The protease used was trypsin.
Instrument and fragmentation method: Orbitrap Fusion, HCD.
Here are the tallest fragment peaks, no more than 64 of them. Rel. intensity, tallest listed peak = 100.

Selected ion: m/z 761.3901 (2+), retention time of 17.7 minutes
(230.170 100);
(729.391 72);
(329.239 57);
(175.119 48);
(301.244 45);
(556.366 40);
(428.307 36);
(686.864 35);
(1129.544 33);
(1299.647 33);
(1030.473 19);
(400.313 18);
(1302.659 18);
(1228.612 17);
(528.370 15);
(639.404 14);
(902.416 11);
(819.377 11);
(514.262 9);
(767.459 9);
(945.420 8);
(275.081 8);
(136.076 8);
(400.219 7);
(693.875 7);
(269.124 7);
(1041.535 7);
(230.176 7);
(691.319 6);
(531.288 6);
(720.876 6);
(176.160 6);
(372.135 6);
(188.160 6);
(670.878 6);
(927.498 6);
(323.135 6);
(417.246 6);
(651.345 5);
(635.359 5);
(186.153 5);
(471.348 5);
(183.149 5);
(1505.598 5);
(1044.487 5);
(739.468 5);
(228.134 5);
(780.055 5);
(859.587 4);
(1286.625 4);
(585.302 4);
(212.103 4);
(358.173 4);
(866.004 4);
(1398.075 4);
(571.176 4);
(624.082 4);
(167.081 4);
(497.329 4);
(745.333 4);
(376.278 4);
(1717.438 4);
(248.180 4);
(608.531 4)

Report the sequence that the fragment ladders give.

From precursor m/z 761.3901 and charge 2+, the neutral mass comes to 1520.766 Da.

y ions in order from the C-terminus, measured from water plus a proton (19.018):
y1 175.119: +156.101 = R
y3 417.246: +242.127 = a gap consistent with E + L/I
y4 531.288: +114.042 = N
y5 691.319: +160.031 = C(+57.02)
y6 819.377: +128.058 = Q
End of the y ladder to MH+: 702.40 = an unread stretch

The b series goes from the N-terminus, and its starting value is a proton (1.007):
b1 329.239: +328.232 = V with the terminal +229.16
b2 428.307: +99.068 = V
b3 556.366: +128.059 = Q

Across the two ladders, b 556.366 to the complement of y 819.377: 147.04 = M(+15.99)

These steps get as far as (+229.16)-VVQM(+15.99)QC(+57.02)N[242.127 Da]R, leaving the gaps open.

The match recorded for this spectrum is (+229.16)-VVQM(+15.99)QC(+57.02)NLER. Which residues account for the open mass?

242.127: LE, 242.127 by calculation
Whole peptide: calculated 1520.764 Da, measured 1520.766.

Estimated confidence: confident
Annotated peaks: 175.119 [y1], 417.246 [y3], 531.288 [y4], 691.319 [y5], 819.377 [y6], 329.239 [b1], 428.307 [b2], 556.366 [b3], 400.219 [y3-NH3], 514.262 [y4-NH3], 902.416 [y7-CH4SO], 1030.473 [y8-CH4SO], 1129.544 [y9-CH4SO], 639.404 [b4-CH4SO], 767.459 [b5-CH4SO], 927.498 [b6-CH4SO], 1041.535 [b7-CH4SO], 301.244 [a1], 400.313 [a2], 528.370 [a3], 729.391 [precursor-CH4SO++], 230.170 [tag ion]